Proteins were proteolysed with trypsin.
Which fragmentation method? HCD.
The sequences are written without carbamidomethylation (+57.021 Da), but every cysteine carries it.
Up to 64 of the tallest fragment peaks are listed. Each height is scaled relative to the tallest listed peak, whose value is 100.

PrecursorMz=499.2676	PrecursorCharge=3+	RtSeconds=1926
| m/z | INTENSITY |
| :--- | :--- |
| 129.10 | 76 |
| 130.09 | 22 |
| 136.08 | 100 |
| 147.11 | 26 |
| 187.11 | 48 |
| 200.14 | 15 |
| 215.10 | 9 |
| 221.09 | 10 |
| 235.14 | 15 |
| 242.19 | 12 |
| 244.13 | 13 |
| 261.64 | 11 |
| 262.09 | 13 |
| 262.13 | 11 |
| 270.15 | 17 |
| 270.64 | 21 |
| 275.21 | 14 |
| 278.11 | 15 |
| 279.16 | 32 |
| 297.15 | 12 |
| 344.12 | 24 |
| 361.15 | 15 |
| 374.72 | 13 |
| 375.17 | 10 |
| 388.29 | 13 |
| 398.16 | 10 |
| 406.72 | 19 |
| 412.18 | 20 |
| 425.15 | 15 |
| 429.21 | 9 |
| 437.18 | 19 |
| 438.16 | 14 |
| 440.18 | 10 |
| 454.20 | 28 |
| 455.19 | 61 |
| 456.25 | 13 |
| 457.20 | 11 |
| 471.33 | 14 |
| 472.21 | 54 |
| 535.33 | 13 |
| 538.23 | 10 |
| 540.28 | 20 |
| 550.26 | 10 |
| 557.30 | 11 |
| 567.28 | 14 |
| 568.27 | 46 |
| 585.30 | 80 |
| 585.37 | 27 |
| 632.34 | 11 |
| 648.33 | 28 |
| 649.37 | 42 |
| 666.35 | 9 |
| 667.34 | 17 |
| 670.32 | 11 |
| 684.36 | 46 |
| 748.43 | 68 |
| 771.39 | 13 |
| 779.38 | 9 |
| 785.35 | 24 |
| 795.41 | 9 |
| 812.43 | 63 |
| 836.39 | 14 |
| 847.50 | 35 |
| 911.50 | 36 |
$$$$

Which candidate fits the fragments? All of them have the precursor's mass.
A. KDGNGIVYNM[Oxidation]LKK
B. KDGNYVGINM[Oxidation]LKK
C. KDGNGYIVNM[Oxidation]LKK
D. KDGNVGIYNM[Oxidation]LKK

Option A, KDGNGIVYNM[Oxidation]LKK.

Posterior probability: 99%
Annotated peaks:
m/z 136.08: immonium Y
m/z 585.30: b6
m/z 129.10: y1-H2O
m/z 748.43: y6-CH4SO
m/z 812.43: y6
m/z 455.19: b5-NH3
m/z 472.21: b5
m/z 684.36: b7
m/z 568.27: b6-NH3
m/z 649.37: y5
m/z 911.50: y7
m/z 847.50: y7-CH4SO
m/z 454.20: b5-H2O
m/z 585.37: y5-CH4SO
m/z 147.11: y1
m/z 344.12: DGNG internal
m/z 130.09: y1-NH3
m/z 406.72: y6++
m/z 667.34: b7-NH3
m/z 425.15: YNM[Oxidation] internal
m/z 278.11: YN internal
m/z 471.33: y4-CH4SO
m/z 567.28: b6-H2O
m/z 275.21: y2
m/z 374.72: y6-CH4SO++
m/z 456.25: y7++
m/z 535.33: y4
m/z 262.09: NM[Oxidation] internal
m/z 244.13: b2
m/z 388.29: y3
m/z 242.19: LK internal
m/z 632.34: y5-NH3
m/z 557.30: a6
m/z 375.17: NM[Oxidation]L internal
m/z 538.23: YNM[Oxidation]L internal
m/z 398.16: b4-NH3
m/z 795.41: y6-NH3